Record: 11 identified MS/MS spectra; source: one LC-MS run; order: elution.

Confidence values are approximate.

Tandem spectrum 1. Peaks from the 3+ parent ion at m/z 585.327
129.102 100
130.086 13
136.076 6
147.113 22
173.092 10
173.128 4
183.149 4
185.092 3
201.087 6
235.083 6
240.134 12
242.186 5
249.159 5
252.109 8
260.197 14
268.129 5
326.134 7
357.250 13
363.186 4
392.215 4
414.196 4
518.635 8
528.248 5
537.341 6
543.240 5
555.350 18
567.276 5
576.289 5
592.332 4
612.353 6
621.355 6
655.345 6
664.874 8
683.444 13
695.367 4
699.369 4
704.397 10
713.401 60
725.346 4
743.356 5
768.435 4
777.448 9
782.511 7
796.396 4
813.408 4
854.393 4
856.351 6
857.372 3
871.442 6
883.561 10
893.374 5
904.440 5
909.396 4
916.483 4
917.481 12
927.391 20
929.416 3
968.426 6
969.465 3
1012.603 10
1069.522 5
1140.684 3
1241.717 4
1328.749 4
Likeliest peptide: AEKPSTQETVKPTPIK
ID confidence: 99%
Modifications: none
Protein match: Uncharacterized protein (PBR_1871, D8DUW8)
Position in protein: 45-60
Assignments: 129.102 = y1-H2O+, 130.086 = y1-NH3+, 147.113 = y1+, 173.092 = a2+, 185.092 = internal-PS, 201.087 = b2+, 242.186 = y2-H2O+, 260.197 = y2+, 357.250 = y3+, 414.196 = internal-PSTQ, 518.635 = y14+++, 537.341 = y5-H2O+, 543.240 = internal-PSTQE, 555.350 = y5+, 612.353 = y11-H2O++, 621.355 = y11++, 664.874 = y12++, 683.444 = y6+, 699.369 = b13++, 704.397 = y13-H2O++, 713.401 = y13++, 725.346 = b7-NH3+, 777.448 = y14++, 782.511 = y7+, 854.393 = b8-NH3+, 883.561 = y8+, 1012.603 = y9+, 1241.717 = y11+, 1328.749 = y12+

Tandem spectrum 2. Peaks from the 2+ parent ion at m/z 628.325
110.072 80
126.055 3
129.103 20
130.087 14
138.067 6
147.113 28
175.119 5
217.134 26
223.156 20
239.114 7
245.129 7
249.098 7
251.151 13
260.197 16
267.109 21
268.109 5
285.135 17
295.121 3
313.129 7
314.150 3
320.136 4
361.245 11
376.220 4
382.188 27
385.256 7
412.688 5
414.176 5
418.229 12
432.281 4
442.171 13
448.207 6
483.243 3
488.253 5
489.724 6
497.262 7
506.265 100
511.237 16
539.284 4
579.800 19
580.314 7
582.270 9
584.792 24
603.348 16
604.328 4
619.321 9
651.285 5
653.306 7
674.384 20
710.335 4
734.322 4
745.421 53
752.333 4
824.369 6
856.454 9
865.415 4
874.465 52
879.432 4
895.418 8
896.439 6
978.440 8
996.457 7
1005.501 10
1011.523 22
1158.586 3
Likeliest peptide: PFHEAAGNATLK
ID confidence: 90%
Modifications: none
Assignments: 110.072 = immonium H, 129.103 = y1-H2O+, 130.087 = y1-NH3+, 147.113 = y1+, 217.134 = a2+, 239.114 = internal-HE-CO, 245.129 = b2+, 249.098 = internal-HE-H2O, 260.197 = y2+, 267.109 = internal-HE, 285.135 = internal-FH, 361.245 = y3+, 382.188 = b3+, 412.688 = b8++, 414.176 = internal-FHE, 432.281 = y4+, 448.207 = b9++, 489.724 = b10-H2O++, 497.262 = y10-H2O++, 506.265 = y10++, 579.800 = y11++, 582.270 = b5+, 603.348 = y6+, 619.321 = p-H2O++, 653.306 = b6+, 674.384 = y7+, 745.421 = y8+, 824.369 = b8+, 856.454 = y9-H2O+, 874.465 = y9+, 978.440 = b10-H2O+, 996.457 = b10+, 1011.523 = y10+, 1158.586 = y11+

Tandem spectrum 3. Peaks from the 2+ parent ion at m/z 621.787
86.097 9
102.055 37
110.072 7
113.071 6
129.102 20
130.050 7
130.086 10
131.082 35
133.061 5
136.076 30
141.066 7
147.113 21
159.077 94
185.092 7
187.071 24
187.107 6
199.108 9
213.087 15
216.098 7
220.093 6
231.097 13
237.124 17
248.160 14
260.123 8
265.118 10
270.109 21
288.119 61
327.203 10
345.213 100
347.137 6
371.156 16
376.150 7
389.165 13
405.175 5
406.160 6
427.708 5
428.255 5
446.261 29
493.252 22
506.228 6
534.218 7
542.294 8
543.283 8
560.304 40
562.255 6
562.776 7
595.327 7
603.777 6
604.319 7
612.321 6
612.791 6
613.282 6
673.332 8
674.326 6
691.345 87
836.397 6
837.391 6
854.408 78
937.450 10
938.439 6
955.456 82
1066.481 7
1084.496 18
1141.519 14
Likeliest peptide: TGETYMNTPTK
ID confidence: 99%
Modifications: none
Protein match: Putative lipoprotein (PBR_0910, D8DVB0)
Position in protein: 172-182
Assignments: 102.055 = immonium E, 129.102 = y1-H2O+, 130.086 = y1-NH3+, 131.082 = a2+, 136.076 = immonium Y, 141.066 = b2-H2O+, 147.113 = y1+, 159.077 = b2+, 187.071 = internal-GE, 199.108 = internal-TP, 213.087 = internal-ET-H2O, 216.098 = internal-NT, 231.097 = internal-ET, 237.124 = internal-TY-CO, 248.160 = y2+, 260.123 = a3+, 265.118 = internal-TY, 270.109 = b3-H2O+, 288.119 = b3+, 327.203 = y3-H2O+, 345.213 = y3+, 347.137 = internal-MNT, 371.156 = b4-H2O+, 389.165 = b4+, 427.708 = y7++, 428.255 = y4-H2O+, 446.261 = y4+, 534.218 = b5-H2O+, 542.294 = y5-H2O+, 543.283 = y5-NH3+, 560.304 = y5+, 562.255 = y10-H2O++, 673.332 = y6-H2O+, 691.345 = y6+, 836.397 = y7-H2O+, 854.408 = y7+, 937.450 = y8-H2O+, 955.456 = y8+, 1066.481 = y9-H2O+, 1084.496 = y9+, 1141.519 = y10+

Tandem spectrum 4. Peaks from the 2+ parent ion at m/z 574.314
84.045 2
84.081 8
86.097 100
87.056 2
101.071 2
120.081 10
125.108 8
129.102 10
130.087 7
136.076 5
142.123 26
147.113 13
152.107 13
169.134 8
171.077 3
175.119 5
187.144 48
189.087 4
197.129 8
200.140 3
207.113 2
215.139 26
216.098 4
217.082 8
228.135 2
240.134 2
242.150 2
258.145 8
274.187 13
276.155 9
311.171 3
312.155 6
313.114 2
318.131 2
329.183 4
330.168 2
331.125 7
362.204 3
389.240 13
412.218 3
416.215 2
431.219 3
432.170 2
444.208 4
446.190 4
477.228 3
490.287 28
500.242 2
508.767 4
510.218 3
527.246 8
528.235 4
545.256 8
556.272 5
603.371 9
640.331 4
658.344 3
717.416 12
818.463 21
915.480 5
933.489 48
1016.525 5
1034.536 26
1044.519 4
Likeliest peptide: LTDTNITLEK
ID confidence: 99%
Modifications: none
Protein match: Putative lipoprotein (PBR_0387, D8DV15)
Position in protein: 339-348
Assignments: 84.045 = immonium E-H2O, 84.081 = immonium K-NH3, 86.097 = immonium L/I, 87.056 = immonium N, 129.102 = y1-H2O+, 130.087 = y1-NH3+, 147.113 = y1+, 187.144 = a2+, 189.087 = internal-TD-CO, 197.129 = b2-H2O+, 200.140 = internal-NI-CO, 215.139 = b2+, 216.098 = internal-TN, 217.082 = internal-TD, 228.135 = internal-NI, 258.145 = y2-H2O+, 276.155 = y2+, 311.171 = internal-TNI-H2O, 312.155 = b3-H2O+, 313.114 = internal-DTN-H2O, 318.131 = internal-TDT, 329.183 = internal-TNI, 330.168 = b3+, 331.125 = internal-DTN, 389.240 = y3+, 432.170 = internal-TDTN, 444.208 = internal-DTNI, 490.287 = y4+, 508.767 = y9-H2O++, 527.246 = b5-H2O+, 528.235 = b5-NH3+, 545.256 = b5+, 603.371 = y5+, 640.331 = b6-H2O+, 658.344 = b6+, 717.416 = y6+, 818.463 = y7+, 915.480 = y8-H2O+, 933.489 = y8+, 1016.525 = y9-H2O+, 1034.536 = y9+

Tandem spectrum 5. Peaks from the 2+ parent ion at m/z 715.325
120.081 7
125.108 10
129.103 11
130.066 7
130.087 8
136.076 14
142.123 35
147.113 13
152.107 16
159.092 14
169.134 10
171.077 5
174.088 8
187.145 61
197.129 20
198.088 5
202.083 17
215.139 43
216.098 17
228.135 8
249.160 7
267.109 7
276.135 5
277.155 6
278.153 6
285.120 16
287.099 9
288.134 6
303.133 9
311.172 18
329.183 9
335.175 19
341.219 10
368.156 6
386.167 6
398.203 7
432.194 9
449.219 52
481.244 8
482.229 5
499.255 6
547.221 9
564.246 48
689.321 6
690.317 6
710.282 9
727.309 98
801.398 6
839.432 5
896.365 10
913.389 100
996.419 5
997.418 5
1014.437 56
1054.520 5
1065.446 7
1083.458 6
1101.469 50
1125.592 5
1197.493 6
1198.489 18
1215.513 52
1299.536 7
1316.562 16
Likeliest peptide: LTNSTWYDNGMK
ID confidence: 99%
Modifications: none
Protein match: Putative fibronectin, type III domain protein (PBR_0604, D8DZJ8)
Position in protein: 376-387
Assignments: 129.103 = y1-H2O+, 130.087 = y1-NH3+, 136.076 = immonium Y, 147.113 = y1+, 159.092 = immonium W, 174.088 = internal-NS-CO, 187.145 = a2+, 197.129 = b2-H2O+, 198.088 = internal-TN-H2O, 202.083 = internal-NS, 215.139 = b2+, 216.098 = internal-TN, 278.153 = y2+, 285.120 = internal-TNS-H2O, 287.099 = internal-DNG, 288.134 = internal-TW, 303.133 = internal-TNS, 311.172 = b3-H2O+, 329.183 = b3+, 335.175 = y3+, 398.203 = b4-H2O+, 432.194 = y4-NH3+, 449.219 = y4+, 499.255 = b5-H2O+, 547.221 = y5-NH3+, 564.246 = y5+, 710.282 = y6-NH3+, 727.309 = y6+, 896.365 = y7-NH3+, 913.389 = y7+, 996.419 = y8-H2O+, 997.418 = y8-NH3+, 1014.437 = y8+, 1083.458 = y9-H2O+, 1101.469 = y9+, 1197.493 = y10-H2O+, 1198.489 = y10-NH3+, 1215.513 = y10+, 1299.536 = y11-NH3+, 1316.562 = y11+

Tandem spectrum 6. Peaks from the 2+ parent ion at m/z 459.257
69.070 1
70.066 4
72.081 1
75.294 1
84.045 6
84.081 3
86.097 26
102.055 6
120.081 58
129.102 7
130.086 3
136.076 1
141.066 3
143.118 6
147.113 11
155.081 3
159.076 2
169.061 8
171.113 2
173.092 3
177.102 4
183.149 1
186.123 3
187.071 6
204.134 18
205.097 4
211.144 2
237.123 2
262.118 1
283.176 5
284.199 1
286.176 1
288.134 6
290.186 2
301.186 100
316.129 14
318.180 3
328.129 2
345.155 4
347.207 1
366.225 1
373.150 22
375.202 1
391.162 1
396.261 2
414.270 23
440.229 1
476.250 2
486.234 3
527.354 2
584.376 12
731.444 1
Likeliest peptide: EGFGIIPGK
ID confidence: 99%
Modifications: none
Protein match: beta-galactosidase (PBR_1965, D8DWD5)
Position in protein: 543-551
Assignments: 70.066 = immonium P, 84.045 = immonium E-H2O, 84.081 = immonium K-NH3, 86.097 = immonium L/I, 102.055 = a1+, 120.081 = immonium F, 129.102 = y1-H2O+, 130.086 = y1-NH3+, 143.118 = internal-GI-CO, 147.113 = y1+, 155.081 = internal-PG, 159.076 = a2+, 169.061 = b2-H2O+, 171.113 = internal-GI, 177.102 = internal-GF-CO, 183.149 = internal-IP-CO, 186.123 = y2-H2O+, 187.071 = b2+, 204.134 = y2+, 205.097 = internal-GF, 211.144 = internal-IP, 262.118 = internal-GFG, 283.176 = y3-H2O+, 284.199 = internal-GII, 301.186 = y3+, 316.129 = b3-H2O+, 318.180 = internal-FGI, 366.225 = y7++, 373.150 = b4-H2O+, 375.202 = internal-GFGI, 391.162 = b4+, 396.261 = y4-H2O+, 414.270 = y4+, 486.234 = b5-H2O+, 527.354 = y5+, 584.376 = y6+, 731.444 = y7+

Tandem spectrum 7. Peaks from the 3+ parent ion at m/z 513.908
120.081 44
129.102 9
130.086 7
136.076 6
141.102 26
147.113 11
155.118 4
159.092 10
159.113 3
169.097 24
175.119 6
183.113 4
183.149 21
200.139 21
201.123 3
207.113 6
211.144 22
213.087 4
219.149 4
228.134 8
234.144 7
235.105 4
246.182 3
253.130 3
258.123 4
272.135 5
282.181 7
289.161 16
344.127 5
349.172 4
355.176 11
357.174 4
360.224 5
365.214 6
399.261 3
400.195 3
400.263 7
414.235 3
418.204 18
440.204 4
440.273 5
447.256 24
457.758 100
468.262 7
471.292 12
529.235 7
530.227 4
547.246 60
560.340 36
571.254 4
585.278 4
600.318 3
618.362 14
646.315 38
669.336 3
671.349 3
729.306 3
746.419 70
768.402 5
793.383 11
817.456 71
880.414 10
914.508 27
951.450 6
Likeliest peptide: NIETMASFVEENR
ID confidence: 99%
Modifications: none
Protein match: Acyl-carrier protein (PBR_1390, D8DVV5)
Position in protein: 71-83
Assignments: 120.081 = immonium F, 175.119 = y1+, 200.139 = a2+, 228.134 = b2+, 272.135 = y2-NH3+, 289.161 = y2+, 357.174 = b3+, 400.195 = y3-H2O+, 418.204 = y3+, 529.235 = y4-H2O+, 547.246 = y4+, 571.254 = b5-H2O+, 646.315 = y5+, 793.383 = y6+, 880.414 = y7+, 951.450 = y8+
Likely co-fragmented peptide: LPAWLSNVK, 2+, precursor 514.30. Ions: 147.113 = y1+, 211.144 = b2+, 246.182 = y2+, 282.181 = b3+, 360.224 = y3+, 447.256 = y4+, 468.262 = b4+, 560.340 = y5+, 746.419 = y6+, 817.456 = y7+, 914.508 = y8+

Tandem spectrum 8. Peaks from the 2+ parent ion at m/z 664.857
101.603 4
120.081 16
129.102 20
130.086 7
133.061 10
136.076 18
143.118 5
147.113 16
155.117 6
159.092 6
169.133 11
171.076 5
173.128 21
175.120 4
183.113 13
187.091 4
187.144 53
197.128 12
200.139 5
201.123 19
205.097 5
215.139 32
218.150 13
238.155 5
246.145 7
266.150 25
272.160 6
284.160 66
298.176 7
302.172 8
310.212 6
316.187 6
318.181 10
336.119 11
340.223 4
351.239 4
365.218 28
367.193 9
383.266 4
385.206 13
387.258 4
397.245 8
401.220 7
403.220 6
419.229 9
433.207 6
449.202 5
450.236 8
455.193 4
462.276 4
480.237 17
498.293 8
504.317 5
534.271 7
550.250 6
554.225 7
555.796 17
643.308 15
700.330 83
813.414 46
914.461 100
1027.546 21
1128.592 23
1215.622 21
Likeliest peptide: ISTITLGYDFAK
ID confidence: 99%
Modifications: none
Protein match: TonB-dependent receptor, plug (PBR_0181, D8DZX4)
Position in protein: 971-982
Assignments: 120.081 = immonium F, 129.102 = y1-H2O+, 130.086 = y1-NH3+, 136.076 = immonium Y, 147.113 = y1+, 173.128 = a2+, 183.113 = b2-H2O+, 187.144 = internal-TI-CO, 197.128 = internal-TI-H2O, 200.139 = y2-H2O+, 201.123 = b2+, 215.139 = internal-TI, 218.150 = y2+, 272.160 = internal-TLG, 284.160 = b3-H2O+, 298.176 = internal-TIT-H2O, 302.172 = b3+, 316.187 = internal-TIT, 336.119 = internal-GYD, 365.218 = y3+, 397.245 = b4-H2O+, 403.220 = internal-STIT, 449.202 = internal-LGYD, 498.293 = b5-H2O+, 555.796 = y10-H2O++, 643.308 = y5+, 700.330 = y6+, 813.414 = y7+, 914.461 = y8+, 1027.546 = y9+, 1128.592 = y10+, 1215.622 = y11+

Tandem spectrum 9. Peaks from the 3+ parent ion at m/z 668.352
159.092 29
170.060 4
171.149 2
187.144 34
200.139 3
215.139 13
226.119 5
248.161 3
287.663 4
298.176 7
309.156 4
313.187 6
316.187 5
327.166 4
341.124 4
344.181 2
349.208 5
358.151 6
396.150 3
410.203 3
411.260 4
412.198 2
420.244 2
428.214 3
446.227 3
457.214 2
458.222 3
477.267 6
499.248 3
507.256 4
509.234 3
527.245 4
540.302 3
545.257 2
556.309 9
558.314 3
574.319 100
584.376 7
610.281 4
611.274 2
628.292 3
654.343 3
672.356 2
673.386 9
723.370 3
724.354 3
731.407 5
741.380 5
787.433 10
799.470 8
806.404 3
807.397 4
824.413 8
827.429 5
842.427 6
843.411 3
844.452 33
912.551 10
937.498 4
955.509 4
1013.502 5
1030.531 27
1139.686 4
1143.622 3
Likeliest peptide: TLTIENSTIWGNVPGATTK
ID confidence: 99%
Modifications: none
Protein match: Putative lipoprotein (PBR_1569, D8DU09)
Position in protein: 198-216
Assignments: 159.092 = immonium W, 187.144 = a2+, 215.139 = b2+, 226.119 = internal-PGA, 248.161 = y2+, 287.663 = y6++, 298.176 = b3-H2O+, 316.187 = b3+, 327.166 = internal-PGAT, 344.181 = internal-TIE, 349.208 = y3+, 358.151 = internal-WGN, 411.260 = b4-H2O+, 420.244 = y4+, 428.214 = internal-PGATT, 458.222 = internal-TIEN, 477.267 = y5+, 507.256 = y10-NH3++, 540.302 = b5-H2O+, 556.309 = y6-H2O+, 558.314 = b5+, 574.319 = y6+, 654.343 = b6-H2O+, 672.356 = b6+, 673.386 = y7+, 723.370 = y14++, 741.380 = b7-H2O+, 787.433 = y8+, 827.429 = y9-NH3+, 842.427 = b8-H2O+, 843.411 = b8-NH3+, 844.452 = y9+, 955.509 = b9-H2O+, 1013.502 = y10-NH3+, 1030.531 = y10+, 1143.622 = y11+

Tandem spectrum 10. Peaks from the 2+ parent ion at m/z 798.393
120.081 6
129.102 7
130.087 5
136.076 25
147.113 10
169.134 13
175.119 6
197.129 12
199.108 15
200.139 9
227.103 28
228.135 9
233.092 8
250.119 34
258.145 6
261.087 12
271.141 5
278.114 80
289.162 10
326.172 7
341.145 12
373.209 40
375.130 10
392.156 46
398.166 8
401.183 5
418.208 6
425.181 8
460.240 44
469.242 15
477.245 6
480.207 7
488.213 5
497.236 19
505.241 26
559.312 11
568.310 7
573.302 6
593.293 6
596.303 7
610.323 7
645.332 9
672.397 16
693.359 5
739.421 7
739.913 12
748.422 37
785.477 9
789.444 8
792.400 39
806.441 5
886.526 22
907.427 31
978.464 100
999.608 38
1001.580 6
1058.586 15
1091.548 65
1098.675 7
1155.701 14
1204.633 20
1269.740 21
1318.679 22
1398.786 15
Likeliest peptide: NYNLIADFNLENR
ID confidence: 99%
Modifications: none
Protein match: Outer membrane protein (PBR_0606, D8DZK0)
Position in protein: 911-923
Assignments: 120.081 = immonium F, 136.076 = immonium Y, 175.119 = y1+, 200.139 = internal-NL-CO, 228.135 = internal-NL, 250.119 = a2+, 261.087 = b2-NH3+, 278.114 = b2+, 289.162 = y2+, 375.130 = b3-NH3+, 392.156 = b3+, 401.183 = y3-NH3+, 418.208 = y3+, 477.245 = a4+, 488.213 = b4-NH3+, 505.241 = b4+, 645.332 = y5+, 792.400 = y6+, 907.427 = y7+, 978.464 = y8+, 1091.548 = y9+, 1204.633 = y10+, 1318.679 = y11+

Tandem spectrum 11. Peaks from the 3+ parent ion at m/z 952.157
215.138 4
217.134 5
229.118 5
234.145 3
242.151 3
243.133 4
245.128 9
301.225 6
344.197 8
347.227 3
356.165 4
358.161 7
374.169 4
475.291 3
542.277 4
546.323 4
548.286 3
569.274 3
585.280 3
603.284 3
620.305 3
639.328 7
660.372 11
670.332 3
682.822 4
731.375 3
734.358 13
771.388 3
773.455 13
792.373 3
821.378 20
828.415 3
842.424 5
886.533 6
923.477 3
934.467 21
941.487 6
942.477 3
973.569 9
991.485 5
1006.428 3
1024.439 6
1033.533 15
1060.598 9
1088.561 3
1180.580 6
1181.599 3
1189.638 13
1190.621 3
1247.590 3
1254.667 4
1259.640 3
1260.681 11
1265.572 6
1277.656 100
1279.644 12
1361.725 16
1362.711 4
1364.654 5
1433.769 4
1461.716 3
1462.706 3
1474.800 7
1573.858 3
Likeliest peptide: ELM(+15.99)ASAGSNYLQVITAESSLLNAQLSK
ID confidence: 99%
Modifications: oxidation on M3
Protein match: Multidrug resistance protein, FusA/NodT family (PBR_1678, D8DVS0)
Position in protein: 415-441
Assignments: 215.138 = a2+, 234.145 = y2+, 243.133 = b2+, 347.227 = y3+, 475.291 = y4+, 546.323 = y5+, 660.372 = y6+, 773.455 = y7+, 886.533 = y8+, 973.569 = y9+, 1060.598 = y10+, 1189.638 = y11+, 1260.681 = y12+, 1361.725 = y13+, 1474.800 = y14+, 1573.858 = y15+

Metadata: Sample source (organism): Segatella baroniae B14. Sample conditions: strain: B14; material: cells; medium: M2-B. Enzymatic digestion was performed using trypsin. Data were collected with HCD fragmentation on Q Exactive HF.